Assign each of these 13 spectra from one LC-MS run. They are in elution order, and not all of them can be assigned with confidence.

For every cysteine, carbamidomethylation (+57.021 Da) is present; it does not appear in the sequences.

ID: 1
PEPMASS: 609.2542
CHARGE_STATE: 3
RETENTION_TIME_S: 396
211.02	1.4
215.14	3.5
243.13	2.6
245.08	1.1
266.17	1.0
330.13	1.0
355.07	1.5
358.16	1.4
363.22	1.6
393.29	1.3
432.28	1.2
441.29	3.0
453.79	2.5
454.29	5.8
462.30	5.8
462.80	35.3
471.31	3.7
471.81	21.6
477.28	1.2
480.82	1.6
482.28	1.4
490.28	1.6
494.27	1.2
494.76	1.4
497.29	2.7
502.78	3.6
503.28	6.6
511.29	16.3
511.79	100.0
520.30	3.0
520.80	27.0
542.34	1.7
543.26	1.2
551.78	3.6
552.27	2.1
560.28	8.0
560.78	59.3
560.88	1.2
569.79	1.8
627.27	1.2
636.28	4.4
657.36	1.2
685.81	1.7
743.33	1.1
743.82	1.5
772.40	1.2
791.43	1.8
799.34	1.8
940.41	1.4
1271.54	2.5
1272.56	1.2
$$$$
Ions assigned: 266.17: y2 +DK[Label:2H(4)] | 542.34: y5 +SGK[Label:2H(4)] | 657.36: y6 +D | 772.40: y7 +D | 243.13: b2 +IE | 358.16: b3 +D | 1271.54: y12-H3PO4 | 636.28: y12-H3PO4++ | 685.81: y13-H3PO4++ | 743.33: y14-H3PO4++ | 215.14: a2
Candidate: IEDVGS[Phospho]DEEDDSGK[Label:2H(4)]DK[Label:2H(4)] (confidence 0.90)
Elemental formula: C68H101[2H]8N18O38P; Matched intensity: 6%; Cleavages seen: 6 of 15

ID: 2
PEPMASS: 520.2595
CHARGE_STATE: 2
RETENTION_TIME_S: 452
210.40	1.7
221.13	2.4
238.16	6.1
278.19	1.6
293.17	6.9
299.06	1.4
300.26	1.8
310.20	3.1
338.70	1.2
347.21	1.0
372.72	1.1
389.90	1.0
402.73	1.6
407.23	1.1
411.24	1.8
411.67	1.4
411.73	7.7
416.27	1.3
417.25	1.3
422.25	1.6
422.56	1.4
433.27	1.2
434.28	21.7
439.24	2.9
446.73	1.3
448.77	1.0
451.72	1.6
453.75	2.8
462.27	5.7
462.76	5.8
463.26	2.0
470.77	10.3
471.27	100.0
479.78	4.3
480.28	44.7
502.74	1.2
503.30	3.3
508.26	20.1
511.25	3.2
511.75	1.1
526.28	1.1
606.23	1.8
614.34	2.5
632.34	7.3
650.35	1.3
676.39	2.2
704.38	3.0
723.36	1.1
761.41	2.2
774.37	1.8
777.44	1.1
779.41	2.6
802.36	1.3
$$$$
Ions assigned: 238.16: y2 +GR[Label:13C(6)] | 434.28: y4 +VP | 439.24: b4 | 606.23: b5 +S[Phospho] | 802.36: b7 +VP | 221.13: y2-NH3 | 416.27: y4-H2O | 417.25: y4-NH3 | 503.30: y5-H3PO4 | 508.26: b5-H3PO4 | 704.38: b7-H3PO4 | 761.41: b8-H3PO4 | 411.24: a4 | 471.27: p-H3PO4++ | 511.25: p-H2O++ | 511.75: p-NH3++
Candidate: MLPPS[Phospho]VPGR[Label:13C(6)] (confidence 0.75); MLPPS[Phospho]PVGR[Label:13C(6)] (confidence 0.10)
The order of two neighbouring residues is in doubt.

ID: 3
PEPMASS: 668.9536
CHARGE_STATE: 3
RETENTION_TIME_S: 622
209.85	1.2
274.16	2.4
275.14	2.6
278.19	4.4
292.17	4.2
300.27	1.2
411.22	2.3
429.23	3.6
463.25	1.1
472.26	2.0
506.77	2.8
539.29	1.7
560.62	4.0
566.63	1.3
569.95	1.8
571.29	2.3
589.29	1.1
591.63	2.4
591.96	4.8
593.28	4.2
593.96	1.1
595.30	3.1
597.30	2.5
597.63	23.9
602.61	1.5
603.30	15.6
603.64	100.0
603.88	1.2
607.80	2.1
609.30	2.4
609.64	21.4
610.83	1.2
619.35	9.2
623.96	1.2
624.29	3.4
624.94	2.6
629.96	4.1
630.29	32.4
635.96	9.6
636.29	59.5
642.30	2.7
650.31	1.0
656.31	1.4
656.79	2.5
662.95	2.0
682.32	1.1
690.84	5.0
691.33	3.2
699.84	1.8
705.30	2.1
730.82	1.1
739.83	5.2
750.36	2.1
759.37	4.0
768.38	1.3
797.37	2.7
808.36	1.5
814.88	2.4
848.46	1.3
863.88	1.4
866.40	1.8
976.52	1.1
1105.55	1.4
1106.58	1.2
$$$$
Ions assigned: 539.29: y4 | 797.37: y6 +EE | 656.79: y9++ +WR[Label:13C(6)]S[Phospho] | 292.17: b2 +ER[Label:13C(6)] | 429.23: b3 +H | 866.40: y7-H3PO4 | 607.80: y9-H3PO4++ | 739.83: y11-H3PO4++ | 808.36: y12-H3PO4++ | 274.16: b2-H2O | 275.14: b2-NH3 | 411.22: b3-H2O | 595.30: b5-H3PO4 | 472.26: b7-H3PO4++ | 636.29: p-H3PO4+++ | 662.95: p-H2O+++
Candidate: ER[Label:13C(6)]HPS[Phospho]WR[Label:13C(6)]S[Phospho]EETQER[Label:13C(6)] (confidence 0.95)
Elemental formula: C57[13C]18H117N27O33P2; Matched intensity: 25%; Cleavages seen: 5 of 13; Source protein: Eukaryotic translation initiation factor 4B (EIF4B, P23588); Species: Homo sapiens

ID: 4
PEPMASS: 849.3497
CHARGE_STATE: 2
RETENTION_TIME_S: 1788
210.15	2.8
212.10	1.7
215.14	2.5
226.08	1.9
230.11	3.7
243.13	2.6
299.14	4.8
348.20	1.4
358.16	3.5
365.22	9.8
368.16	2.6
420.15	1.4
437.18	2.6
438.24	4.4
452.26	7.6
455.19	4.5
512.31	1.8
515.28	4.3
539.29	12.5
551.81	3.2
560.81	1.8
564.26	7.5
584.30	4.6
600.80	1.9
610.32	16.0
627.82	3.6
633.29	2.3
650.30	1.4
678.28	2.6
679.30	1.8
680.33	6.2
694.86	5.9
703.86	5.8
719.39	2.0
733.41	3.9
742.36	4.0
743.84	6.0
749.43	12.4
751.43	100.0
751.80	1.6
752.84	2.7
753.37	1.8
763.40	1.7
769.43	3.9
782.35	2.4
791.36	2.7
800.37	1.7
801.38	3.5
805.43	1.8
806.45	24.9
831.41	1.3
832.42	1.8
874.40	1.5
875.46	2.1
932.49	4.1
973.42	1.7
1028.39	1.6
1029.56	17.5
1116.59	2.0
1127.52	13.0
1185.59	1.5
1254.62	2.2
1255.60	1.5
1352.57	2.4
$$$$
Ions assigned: 365.22: y3 +PSR[Label:13C(6)] | 452.26: y4 +S | 539.29: y5 +S | 610.32: y6 +A | 806.45: y8 +PV | 1127.52: y11 +PGS[Phospho] | 564.26: y11++ | 230.11: b3 +AAS | 348.20: y3-NH3 | 875.46: y9-H3PO4 | 438.24: y9-H3PO4++ | 932.49: y10-H3PO4 | 515.28: y11-H3PO4++ | 212.10: b3-H2O | 299.14: b4-H3PO4
Candidate: AASS[Phospho]SSPGS[Phospho]PVASSPSR[Label:13C(6)] (confidence 0.60); AASSS[Phospho]SPGS[Phospho]PVASSPSR[Label:13C(6)] (confidence 0.15); AASSSS[Phospho]PGS[Phospho]PVASSPSR[Label:13C(6)] (confidence 0.10); AAS[Phospho]SSSPGS[Phospho]PVASSPSR[Label:13C(6)] (confidence 0.10)
Localization is not certain.
Source protein: Golgi-specific brefeldin A-resistance guanine nucleotide exchange factor 1 (GBF1, Q92538); Species: Homo sapiens

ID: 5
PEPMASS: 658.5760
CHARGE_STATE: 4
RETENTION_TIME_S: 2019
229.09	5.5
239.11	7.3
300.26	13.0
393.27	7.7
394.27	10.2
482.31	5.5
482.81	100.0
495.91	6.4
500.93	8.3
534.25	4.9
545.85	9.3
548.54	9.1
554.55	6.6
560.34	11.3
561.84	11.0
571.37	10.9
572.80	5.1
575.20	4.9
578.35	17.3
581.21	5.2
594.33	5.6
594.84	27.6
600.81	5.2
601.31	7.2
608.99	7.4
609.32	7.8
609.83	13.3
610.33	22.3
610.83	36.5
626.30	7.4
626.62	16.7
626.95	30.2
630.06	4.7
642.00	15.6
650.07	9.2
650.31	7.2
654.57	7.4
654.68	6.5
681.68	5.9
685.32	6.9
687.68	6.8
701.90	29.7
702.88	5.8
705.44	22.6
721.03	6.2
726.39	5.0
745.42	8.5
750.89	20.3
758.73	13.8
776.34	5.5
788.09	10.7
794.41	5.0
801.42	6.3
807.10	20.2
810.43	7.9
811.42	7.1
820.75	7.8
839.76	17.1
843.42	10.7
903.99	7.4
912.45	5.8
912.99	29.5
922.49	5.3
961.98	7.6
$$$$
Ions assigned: 705.44: y6 | 482.81: y8++ +PR[Label:13C(6)] | 609.83: y10++ +SS[Phospho] | 750.89: y13++ +PGQ | 500.93: y13+++ | 794.41: y14++ +S | 609.32: y16+++ +TH | 961.98: y17++ +P | 721.03: y19+++ +TH | 758.73: y20+++ +L | 820.75: y22+++ +GE | 839.76: y23+++ +G | 229.09: b3 +NGG | 600.81: y10-H2O++ | 601.31: y10-NH3++ | 701.90: y13-H3PO4++ | 745.42: y14-H3PO4++ | 912.99: y17-H3PO4++ | 239.11: int TH
Candidate: NGGELTHPTHSPGQSS[Phospho]PR[Label:13C(6)]PVISQR[Label:13C(6)] (confidence 0.95); NGGELTHPTHSPGQS[Phospho]SPR[Label:13C(6)]PVISQR[Label:13C(6)] (confidence 0.05)
Localization is not certain.
Elemental formula: C94[13C]12H172N37O39P; Matched intensity: 41%; Cleavages seen: 12 of 23; Source protein: Ubiquitin carboxyl-terminal hydrolase 42 (USP42, Q9H9J4); Species: Homo sapiens

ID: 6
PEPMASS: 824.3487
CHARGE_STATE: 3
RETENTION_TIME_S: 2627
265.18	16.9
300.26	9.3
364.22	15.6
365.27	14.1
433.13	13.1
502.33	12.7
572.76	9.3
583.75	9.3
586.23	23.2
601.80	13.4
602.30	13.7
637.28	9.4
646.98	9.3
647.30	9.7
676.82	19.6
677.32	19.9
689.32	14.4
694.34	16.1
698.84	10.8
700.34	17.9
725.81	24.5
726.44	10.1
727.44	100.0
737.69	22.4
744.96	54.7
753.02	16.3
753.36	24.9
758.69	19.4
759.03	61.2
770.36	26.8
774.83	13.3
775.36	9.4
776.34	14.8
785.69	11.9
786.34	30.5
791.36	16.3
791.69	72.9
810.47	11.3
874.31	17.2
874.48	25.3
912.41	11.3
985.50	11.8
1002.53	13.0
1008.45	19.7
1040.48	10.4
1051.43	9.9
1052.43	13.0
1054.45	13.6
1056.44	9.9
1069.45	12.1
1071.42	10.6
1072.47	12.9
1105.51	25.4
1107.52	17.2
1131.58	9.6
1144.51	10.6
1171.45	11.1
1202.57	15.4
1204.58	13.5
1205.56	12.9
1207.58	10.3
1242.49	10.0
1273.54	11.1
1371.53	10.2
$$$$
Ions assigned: 365.27: y3 +TLK[Label:2H(4)] | 502.33: y4 +H | 727.44: y6 +PQ | 364.22: y6++ | 874.48: y7 +M[Oxidation] | 1002.53: y8 +Q | 1131.58: y9 +E | 874.31: b7 | 810.47: y7-CH4SO | 985.50: y8-NH3 | 912.41: y15-H2O++ | 647.30: b6-H3PO4 | 776.34: b7-H3PO4 | 1171.45: b10-H3PO4 | 586.23: b10-H3PO4++ | 1242.49: b11-H3PO4 | 1371.53: b12-H3PO4 | 791.69: p-H3PO4+++
Candidate: K[Label:2H(4)]NESS[Phospho]DEIS[Phospho]DAEQM[Oxidation]PQHTLK[Label:2H(4)] (confidence 0.45); K[Label:2H(4)]NES[Phospho]SDEIS[Phospho]DAEQM[Oxidation]PQHTLK[Label:2H(4)] (confidence 0.45)
Localization is not certain.
Source protein: Chromodomain-helicase-DNA-binding protein 9 (CHD9, Q3L8U1); Species: Homo sapiens

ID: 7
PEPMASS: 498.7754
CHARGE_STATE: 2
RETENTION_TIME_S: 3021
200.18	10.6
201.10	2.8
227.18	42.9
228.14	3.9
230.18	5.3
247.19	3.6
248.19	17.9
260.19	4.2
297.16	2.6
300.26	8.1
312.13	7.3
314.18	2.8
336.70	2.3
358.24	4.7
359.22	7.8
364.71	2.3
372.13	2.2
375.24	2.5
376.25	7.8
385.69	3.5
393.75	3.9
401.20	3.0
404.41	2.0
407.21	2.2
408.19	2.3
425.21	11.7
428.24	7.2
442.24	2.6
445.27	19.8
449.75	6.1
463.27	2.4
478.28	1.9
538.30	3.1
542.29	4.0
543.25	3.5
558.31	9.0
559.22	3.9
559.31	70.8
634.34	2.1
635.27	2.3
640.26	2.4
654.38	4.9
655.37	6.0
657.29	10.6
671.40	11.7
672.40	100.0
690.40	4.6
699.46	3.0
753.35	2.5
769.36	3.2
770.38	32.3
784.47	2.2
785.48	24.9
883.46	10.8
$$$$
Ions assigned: 248.19: y2 +PK[Label:2H(4)] | 376.25: y3 +Q | 543.25: y4 +S[Phospho] | 657.29: y5 +N | 770.38: y6 +I | 385.69: y6++ | 883.46: y7 +L | 227.18: b2 +LL | 230.18: y2-H2O | 358.24: y3-H2O | 359.22: y3-NH3 | 445.27: y4-H3PO4 | 559.31: y5-H3PO4 | 640.26: y5-NH3 | 672.40: y6-H3PO4 | 753.35: y6-NH3 | 336.70: y6-H3PO4++ | 785.48: y7-H3PO4 | 228.14: int IN
Candidate: LLINS[Phospho]QPK[Label:2H(4)] (confidence 0.99)
Elemental formula: C41H70[2H]4N11O15P; Matched intensity: 71%; Cleavages seen: 6 of 7; Source protein: NOP protein chaperone 1 (NOPCHAP1, Q8N5I9); Species: Homo sapiens

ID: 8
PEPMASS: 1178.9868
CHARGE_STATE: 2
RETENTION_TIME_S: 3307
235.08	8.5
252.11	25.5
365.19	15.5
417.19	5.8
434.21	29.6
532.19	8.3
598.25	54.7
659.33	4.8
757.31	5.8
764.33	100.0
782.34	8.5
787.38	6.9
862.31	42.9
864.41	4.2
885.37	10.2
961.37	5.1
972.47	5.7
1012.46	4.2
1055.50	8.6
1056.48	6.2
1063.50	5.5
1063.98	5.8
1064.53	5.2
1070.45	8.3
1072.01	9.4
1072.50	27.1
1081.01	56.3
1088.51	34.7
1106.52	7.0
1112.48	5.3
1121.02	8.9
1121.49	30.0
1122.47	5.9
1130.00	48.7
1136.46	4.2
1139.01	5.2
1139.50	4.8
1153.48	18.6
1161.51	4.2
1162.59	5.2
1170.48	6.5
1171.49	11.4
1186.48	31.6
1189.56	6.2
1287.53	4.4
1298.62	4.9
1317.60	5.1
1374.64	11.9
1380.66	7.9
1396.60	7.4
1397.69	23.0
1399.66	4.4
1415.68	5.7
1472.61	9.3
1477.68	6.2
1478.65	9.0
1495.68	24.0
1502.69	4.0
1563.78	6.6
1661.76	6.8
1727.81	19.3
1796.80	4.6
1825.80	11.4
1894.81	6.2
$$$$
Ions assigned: 598.25: y4 | 862.31: y6 +PS[Phospho] | 961.37: y7 +V | 1186.48: y9 +PQ | 1287.53: y10 +T | 1472.61: y13 +GGA | 1825.80: y16 +PQQ | 252.11: b2 +NH | 365.19: b3 +L | 532.19: b4 +S[Phospho] | 757.31: b6 +PQ | 885.37: b7 +Q | 1070.45: b10 +GGA | 1171.49: b11 +T | 1396.60: b13 +PQ | 1495.68: b14 +V | 764.33: y6-H3PO4 | 1088.51: y9-H3PO4 | 1189.56: y10-H3PO4 | 1317.60: y12-H3PO4 | 1374.64: y13-H3PO4 | 1502.69: y14-H3PO4 | 1727.81: y16-H3PO4 | 864.41: y16-H3PO4++ | 1894.81: y17-H3PO4 | 235.08: b2-NH3 | 434.21: b4-H3PO4 | 659.33: b6-H3PO4 | 787.38: b7-H3PO4 | 972.47: b10-H3PO4 | 1153.48: b11-H2O | 1298.62: b13-H3PO4 | 1397.69: b14-H3PO4 | 1478.65: b14-NH3 | 1661.76: b16-H3PO4 | 1130.00: p-H3PO4++ | 1170.48: p-NH3++
Candidate: NHLS[Phospho]PQQGGATPQVPS[Phospho]PCCR[Label:13C(6)] (confidence 0.99)
Elemental formula: C83[13C]6H145N31O36P2S2; Matched intensity: 71%; Cleavages seen: 10 of 19; Source protein: Sentrin-specific protease 3 (SENP3, Q9H4L4); Species: Homo sapiens

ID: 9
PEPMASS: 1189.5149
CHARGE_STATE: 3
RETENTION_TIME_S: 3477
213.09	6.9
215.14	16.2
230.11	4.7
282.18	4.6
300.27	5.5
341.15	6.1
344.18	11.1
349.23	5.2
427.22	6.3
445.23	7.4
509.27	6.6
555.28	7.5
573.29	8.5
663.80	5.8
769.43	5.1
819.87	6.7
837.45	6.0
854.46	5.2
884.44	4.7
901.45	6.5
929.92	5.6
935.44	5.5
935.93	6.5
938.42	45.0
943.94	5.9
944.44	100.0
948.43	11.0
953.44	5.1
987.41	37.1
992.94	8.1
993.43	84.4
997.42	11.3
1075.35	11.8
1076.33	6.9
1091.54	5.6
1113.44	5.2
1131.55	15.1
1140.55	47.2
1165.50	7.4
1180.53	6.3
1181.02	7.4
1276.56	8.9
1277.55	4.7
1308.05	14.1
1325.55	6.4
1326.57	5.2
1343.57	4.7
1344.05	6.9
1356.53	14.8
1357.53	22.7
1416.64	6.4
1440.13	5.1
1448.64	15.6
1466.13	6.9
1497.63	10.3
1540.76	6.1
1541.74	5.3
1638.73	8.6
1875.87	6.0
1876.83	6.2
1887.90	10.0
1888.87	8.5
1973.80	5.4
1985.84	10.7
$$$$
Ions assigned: 509.27: y4 | 901.45: y8 | 1165.50: y10 +PS[Phospho] | 1638.73: y15 | 819.87: y15++ | 1497.63: y27++ | 215.14: b2 +TL | 344.18: b3 +E | 445.23: b4 +T | 573.29: b5 +Q | 854.46: b8 +PLA | 837.45: y8-CH4SO | 1540.76: y15-H3PO4 | 1308.05: y24-H3PO4++ | 1343.57: y25-H3PO4++ | 1448.64: y27-H3PO4++ | 427.22: b4-H2O | 555.28: b5-H2O | 282.18: int PLA | 341.15: int QDP
Candidate: TLETQPLAPDCCPSDQDPAPAHPS[Phospho]PHASPM[Oxidation]NK[Label:2H(4)] (confidence 0.85); TLETQPLAPDCCPSDQDPAPAHPSPHAS[Phospho]PM[Oxidation]NK[Label:2H(4)] (confidence 0.05)
Localization is not certain.
Elemental formula: C145H221[2H]4N42O55PS3; Matched intensity: 21%; Cleavages seen: 9 of 31; Source protein: Telomerase Cajal body protein 1 (WRAP53, Q9BUR4); Species: Homo sapiens

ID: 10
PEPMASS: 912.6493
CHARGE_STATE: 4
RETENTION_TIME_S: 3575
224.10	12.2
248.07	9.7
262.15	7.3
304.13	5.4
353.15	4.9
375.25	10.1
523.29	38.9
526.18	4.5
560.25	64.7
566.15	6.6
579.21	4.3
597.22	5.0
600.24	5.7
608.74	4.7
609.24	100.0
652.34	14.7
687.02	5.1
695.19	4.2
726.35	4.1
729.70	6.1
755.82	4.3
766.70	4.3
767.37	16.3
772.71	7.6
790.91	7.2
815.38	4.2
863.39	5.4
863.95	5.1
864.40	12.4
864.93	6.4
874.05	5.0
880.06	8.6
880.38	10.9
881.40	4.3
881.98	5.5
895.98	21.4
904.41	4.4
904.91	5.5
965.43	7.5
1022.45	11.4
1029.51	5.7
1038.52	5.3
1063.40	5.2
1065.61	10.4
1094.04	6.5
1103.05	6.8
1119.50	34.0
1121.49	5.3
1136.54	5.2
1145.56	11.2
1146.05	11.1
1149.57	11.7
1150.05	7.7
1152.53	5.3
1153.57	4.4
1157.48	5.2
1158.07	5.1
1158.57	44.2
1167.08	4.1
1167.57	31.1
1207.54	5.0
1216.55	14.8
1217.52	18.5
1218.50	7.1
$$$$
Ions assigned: 523.29: y5 | 262.15: y5++ | 652.34: y6 +E | 767.37: y7 +D | 1063.40: y9 +S[Phospho]E | 609.24: y11++ +PG | 1029.51: b18++ | 965.43: y9-H3PO4 | 1022.45: y10-H3PO4 | 1119.50: y11-H3PO4 | 560.25: y11-H3PO4++ | 600.24: y11-H2O++ | 1167.08: b21-H3PO4++ | 1207.54: b21-NH3++ | 566.15: int PGS[Phospho]ED | 695.19: int PGS[Phospho]EDE
Candidate: K[Label:2H(4)]ER[Label:13C(6)]PLSQTNGAHYS[Phospho]PLTSDEEPGS[Phospho]EDEPSSAR[Label:13C(6)] (confidence 0.45); K[Label:2H(4)]ER[Label:13C(6)]PLSQTNGAHYSPLTS[Phospho]DEEPGS[Phospho]EDEPSSAR[Label:13C(6)] (confidence 0.05)
Localization is not certain.

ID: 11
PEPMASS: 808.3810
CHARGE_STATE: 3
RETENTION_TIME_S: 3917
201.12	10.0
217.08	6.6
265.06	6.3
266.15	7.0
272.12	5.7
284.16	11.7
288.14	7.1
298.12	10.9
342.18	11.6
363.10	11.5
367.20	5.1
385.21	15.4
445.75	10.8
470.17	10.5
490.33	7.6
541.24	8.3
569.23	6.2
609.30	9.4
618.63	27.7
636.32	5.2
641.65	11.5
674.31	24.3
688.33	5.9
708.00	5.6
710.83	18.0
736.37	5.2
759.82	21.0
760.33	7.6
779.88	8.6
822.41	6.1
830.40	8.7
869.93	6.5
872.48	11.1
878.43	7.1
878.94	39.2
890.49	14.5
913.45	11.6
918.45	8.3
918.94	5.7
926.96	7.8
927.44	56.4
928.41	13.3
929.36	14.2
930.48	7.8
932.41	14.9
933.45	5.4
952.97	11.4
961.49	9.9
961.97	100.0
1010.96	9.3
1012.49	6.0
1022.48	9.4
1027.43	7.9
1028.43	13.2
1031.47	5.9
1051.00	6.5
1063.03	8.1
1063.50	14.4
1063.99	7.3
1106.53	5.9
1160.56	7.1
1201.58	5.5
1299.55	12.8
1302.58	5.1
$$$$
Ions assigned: 490.33: y3 +FR[Label:13C(6)]R[Label:13C(6)] | 890.49: y7 | 445.75: y7++ | 636.32: y10++ +HED | 736.37: y12++ +SL | 779.88: y13++ +S | 830.40: y14++ +T | 878.94: y15++ +P | 1010.96: y17++ +PS[Phospho] | 708.00: y18+++ +T | 201.12: b2 +LS | 872.48: y7-H2O | 869.93: y15-H2O++ | 913.45: y16-H3PO4++ | 961.97: y17-H3PO4++ | 1012.49: y18-H3PO4++ | 1063.03: y19-H3PO4++ | 1106.53: y20-H3PO4++ | 284.16: b3-H2O | 385.21: b4-H2O | 272.12: int DGV
Candidate: LSTTPS[Phospho]PTSSLHEDGVEDFR[Label:13C(6)]R[Label:13C(6)] (confidence 0.98)
Elemental formula: C86[13C]12H156N29O40P; Matched intensity: 39%; Cleavages seen: 10 of 20; Source protein: TOX high mobility group box family member 4 (TOX4, O94842); Species: Homo sapiens

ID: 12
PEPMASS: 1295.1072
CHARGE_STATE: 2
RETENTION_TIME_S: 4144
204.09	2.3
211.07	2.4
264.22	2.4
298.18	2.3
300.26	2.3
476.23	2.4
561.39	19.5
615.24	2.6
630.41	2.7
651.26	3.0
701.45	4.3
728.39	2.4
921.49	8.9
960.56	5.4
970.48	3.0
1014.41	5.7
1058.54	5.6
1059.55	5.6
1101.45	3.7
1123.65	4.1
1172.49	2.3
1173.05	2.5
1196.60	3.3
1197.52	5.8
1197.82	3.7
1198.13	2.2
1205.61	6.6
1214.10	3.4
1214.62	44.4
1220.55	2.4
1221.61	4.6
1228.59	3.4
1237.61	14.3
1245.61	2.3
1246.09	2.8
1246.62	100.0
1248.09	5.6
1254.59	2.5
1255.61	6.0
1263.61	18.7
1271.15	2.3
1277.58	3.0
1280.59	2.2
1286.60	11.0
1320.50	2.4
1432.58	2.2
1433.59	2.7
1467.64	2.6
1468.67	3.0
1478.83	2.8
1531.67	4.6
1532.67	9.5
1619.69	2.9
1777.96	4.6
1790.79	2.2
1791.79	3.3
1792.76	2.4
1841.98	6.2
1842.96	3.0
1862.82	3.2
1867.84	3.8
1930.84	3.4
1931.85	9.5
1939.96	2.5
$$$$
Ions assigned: 264.22: y2 +IK[Label:2H(4)] | 561.39: y5 +PSL | 728.39: y6 +S[Phospho] | 1058.54: y10 | 651.26: b7 | 1014.41: b10 +PEH | 1101.45: b11 +S | 1172.49: b12 +A | 1432.58: b14 +M[Oxidation]L | 1531.67: b15 +V | 1790.79: b18 +STA | 630.41: y6-H3PO4 | 701.45: y7-H3PO4 | 960.56: y10-H3PO4 | 1930.84: b20-H3PO4 | 1286.60: p-NH3++ | 1059.55: y10 M+1 | 1433.59: b14 M+1 | 1791.79: b18 M+1
Candidate: SSSSSSQPEHSAM[Oxidation]LVSTAAS[Phospho]PSLIK[Label:2H(4)] (confidence 0.90)
Elemental formula: C103H170[2H]4N29O44PS; Matched intensity: 22%; Cleavages seen: 10 of 24; Source protein: Lamina-associated polypeptide 2, isoform alpha (TMPO, P42166); Species: Homo sapiens

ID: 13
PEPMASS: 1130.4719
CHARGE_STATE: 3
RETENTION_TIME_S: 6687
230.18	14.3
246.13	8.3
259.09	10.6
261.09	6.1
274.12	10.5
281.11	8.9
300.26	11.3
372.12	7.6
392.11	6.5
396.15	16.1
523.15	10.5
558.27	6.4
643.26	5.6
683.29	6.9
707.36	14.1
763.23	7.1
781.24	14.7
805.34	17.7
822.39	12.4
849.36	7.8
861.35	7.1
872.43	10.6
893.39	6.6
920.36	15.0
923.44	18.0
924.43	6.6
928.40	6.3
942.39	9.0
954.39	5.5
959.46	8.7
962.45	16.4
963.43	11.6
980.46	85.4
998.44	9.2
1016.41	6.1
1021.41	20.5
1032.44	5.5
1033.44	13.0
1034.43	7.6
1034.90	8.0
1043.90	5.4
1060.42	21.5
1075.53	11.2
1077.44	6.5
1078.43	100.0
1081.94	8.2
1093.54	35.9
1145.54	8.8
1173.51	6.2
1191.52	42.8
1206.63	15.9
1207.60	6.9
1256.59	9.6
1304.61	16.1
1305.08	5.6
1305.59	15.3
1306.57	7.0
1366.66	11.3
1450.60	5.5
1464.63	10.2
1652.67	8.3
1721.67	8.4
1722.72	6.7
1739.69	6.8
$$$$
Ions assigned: 396.15: y3 +PS[Phospho]L | 558.27: y4 +R[Label:13C(6)] | 805.34: y6 +SC | 920.36: y7 +D | 1021.41: y8 +T | 1078.43: y9 +G | 1191.52: y10 +L | 1304.61: y11 +L | 1464.63: y12 +C | 1305.08: y22++ | 259.09: b2 +EE | 781.24: b6 | 1450.60: b12 | 1652.67: b14 +SD | 1739.69: b15 +S | 707.36: y6-H3PO4 | 822.39: y7-H3PO4 | 923.44: y8-H3PO4 | 980.46: y9-H3PO4 | 1060.42: y9-H2O | 1093.54: y10-H3PO4 | 1173.51: y10-H2O | 1206.63: y11-H3PO4 | 1366.66: y12-H3PO4 | 372.12: b3-H2O | 763.23: b6-H2O | 1721.67: b15-H2O | 861.35: b15-H2O++ | 954.39: b16-H2O++ | 1034.90: b17-NH3++ | 230.18: int PK[Label:2H(4)] | 261.09: int EM | 274.12: int SW | 392.11: int EM[Oxidation]D | 523.15: int MEM[Oxidation]D | 643.26: int PDLDSD | 1305.59: y22++ M+1
Candidate: EEMEM[Oxidation]DPK[Label:2H(4)]PDLDSDSWCLLGTDSCR[Label:13C(6)]PS[Phospho]L (confidence 0.95)
Elemental formula: C129[13C]6H208[2H]4N35O56PS4; Matched intensity: 73%; Cleavages seen: 14 of 27; Source protein: Serine/threonine-protein kinase Nek9 (NEK9, Q8TD19); Species: Homo sapiens

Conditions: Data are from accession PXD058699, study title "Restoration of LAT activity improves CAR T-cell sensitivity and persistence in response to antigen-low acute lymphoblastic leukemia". The sample was prepared from Homo sapiens. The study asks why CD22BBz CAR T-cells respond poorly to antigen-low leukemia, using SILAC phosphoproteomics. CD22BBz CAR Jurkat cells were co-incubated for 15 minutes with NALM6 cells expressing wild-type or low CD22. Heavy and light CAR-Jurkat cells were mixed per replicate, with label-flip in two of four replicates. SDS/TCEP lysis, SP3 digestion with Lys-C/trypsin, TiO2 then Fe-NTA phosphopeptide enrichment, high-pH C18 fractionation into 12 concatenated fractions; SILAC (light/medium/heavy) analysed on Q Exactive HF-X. Sample details: strain: Jurkat (CD22BBz CAR clone) co-incubated with NALM6; material: cells; time: 15 min co-incubation; extract: phosphopeptides (TiO2 and Fe-NTA enrichment); fraction: high pH fraction 5. Protease: trypsin. Instrument: Q Exactive HF-X; fragmentation: HCD.